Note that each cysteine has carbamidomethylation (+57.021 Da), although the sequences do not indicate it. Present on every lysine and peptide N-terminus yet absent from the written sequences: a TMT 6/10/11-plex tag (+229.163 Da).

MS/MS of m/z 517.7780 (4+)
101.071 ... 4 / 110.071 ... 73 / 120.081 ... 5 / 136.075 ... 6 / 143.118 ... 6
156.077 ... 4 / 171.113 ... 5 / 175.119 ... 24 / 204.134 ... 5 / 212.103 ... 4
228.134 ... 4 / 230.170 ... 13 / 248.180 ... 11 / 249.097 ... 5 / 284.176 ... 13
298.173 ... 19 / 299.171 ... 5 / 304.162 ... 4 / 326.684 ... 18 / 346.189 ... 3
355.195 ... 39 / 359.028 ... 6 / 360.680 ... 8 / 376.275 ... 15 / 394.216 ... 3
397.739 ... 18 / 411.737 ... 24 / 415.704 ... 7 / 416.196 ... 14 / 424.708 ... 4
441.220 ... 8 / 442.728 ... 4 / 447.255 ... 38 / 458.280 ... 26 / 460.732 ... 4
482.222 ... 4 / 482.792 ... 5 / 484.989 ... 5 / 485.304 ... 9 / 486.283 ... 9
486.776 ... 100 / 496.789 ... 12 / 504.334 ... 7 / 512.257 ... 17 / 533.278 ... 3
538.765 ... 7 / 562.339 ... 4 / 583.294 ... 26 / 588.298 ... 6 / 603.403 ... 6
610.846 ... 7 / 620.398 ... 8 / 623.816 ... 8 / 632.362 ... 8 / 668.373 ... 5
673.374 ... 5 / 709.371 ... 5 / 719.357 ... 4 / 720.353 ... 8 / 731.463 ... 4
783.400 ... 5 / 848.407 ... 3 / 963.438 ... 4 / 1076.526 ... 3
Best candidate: LDHGGLAVLDQHAAHER (prob. 0.99)
Modified residues: only the fixed ones; Elemental formula: C86[13C]4H143N28[15N]O27; Monoisotopic mass: 2067.0813 Da; Intensity explained: 61%; Cleavages seen: 15 of 16; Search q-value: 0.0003; Species: Oceanidesulfovibrio marinus; Measured neutral mass: 2067.083 Da; Order taken from the database: L1-D2
Annotation:
101.071 immonium Q
110.071 immonium H
143.118 int. GL-CO
171.113 int. GL
175.119 y1
228.134 int. GGL
230.170 cleaved tag
298.173 b3++
299.171 int. GGLA
304.162 y2
326.684 b4++
346.189 b5-H2O++
355.195 b5++
360.680 y6++
411.737 b6++
415.704 y7-H2O++
416.196 y7-NH3++
424.708 y7++
441.220 y3
447.255 b7++
458.280 b2
482.222 y8++
496.789 b8++
512.257 y4
538.765 y9++
583.294 y5
588.298 y10++
610.846 b10++
623.816 y11++
720.353 y6
848.407 y7
963.438 y8
1076.526 y9

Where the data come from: The sample originates from Oceanidesulfovibrio marinus. Experimental condition: run type: fraction series; strain: CS1; material: cells. Proteolysis was carried out with trypsin. Precursors were fragmented using HCD; instrument: Q Exactive Plus.